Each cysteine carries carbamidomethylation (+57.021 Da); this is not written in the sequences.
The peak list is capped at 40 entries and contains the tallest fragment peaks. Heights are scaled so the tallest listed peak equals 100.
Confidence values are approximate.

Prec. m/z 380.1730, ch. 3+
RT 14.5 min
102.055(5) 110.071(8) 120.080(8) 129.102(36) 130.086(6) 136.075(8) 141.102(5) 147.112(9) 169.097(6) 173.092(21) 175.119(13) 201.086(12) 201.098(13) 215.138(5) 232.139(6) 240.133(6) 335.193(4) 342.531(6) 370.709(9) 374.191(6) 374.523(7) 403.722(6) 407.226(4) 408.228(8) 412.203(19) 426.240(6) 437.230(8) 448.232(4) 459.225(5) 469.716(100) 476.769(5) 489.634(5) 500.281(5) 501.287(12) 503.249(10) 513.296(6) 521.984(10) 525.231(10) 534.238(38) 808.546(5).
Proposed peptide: AEDFCRQGR
Match confidence: 0.99
Alternatives: nothing close
Chemical formula: C45H71N17O16S
Theoretical neutral mass: 1137.4985 Da
Precursor mass error: -1.2 ppm
Share of listed intensity explained: 50%
Cleavages seen: 5 of 8
Peak labels:
102.055(5)[E immonium] 110.071(8)[n/a] 120.080(8)[F immonium] 129.102(36)[n/a] 130.086(6)[n/a] 136.075(8)[n/a] 141.102(5)[n/a] 147.112(9)[n/a] 169.097(6)[n/a] 173.092(21)[a2] 175.119(13)[y1] 201.086(12)[b2] 201.098(13)[n/a] 215.138(5)[n/a] 232.139(6)[y2] 240.133(6)[n/a] 335.193(4)[n/a] 342.531(6)[n/a] 370.709(9)[n/a] 374.191(6)[n/a] 374.523(7)[n/a] 403.722(6)[n/a] 407.226(4)[n/a] 408.228(8)[n/a] 412.203(19)[y6^2+] 426.240(6)[n/a] 437.230(8)[n/a] 448.232(4)[n/a] 459.225(5)[n/a] 469.716(100)[y7^2+] 476.769(5)[n/a] 489.634(5)[n/a] 500.281(5)[n/a] 501.287(12)[n/a] 503.249(10)[n/a] 513.296(6)[n/a] 521.984(10)[n/a] 525.231(10)[y8-18^2+] 534.238(38)[y8^2+] 808.546(5)[n/a].

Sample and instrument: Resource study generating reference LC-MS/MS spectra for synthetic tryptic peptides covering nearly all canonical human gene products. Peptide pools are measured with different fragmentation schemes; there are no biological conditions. The sample: run type: standard. Fragmentation was done with HCD. Source: synthetic peptides.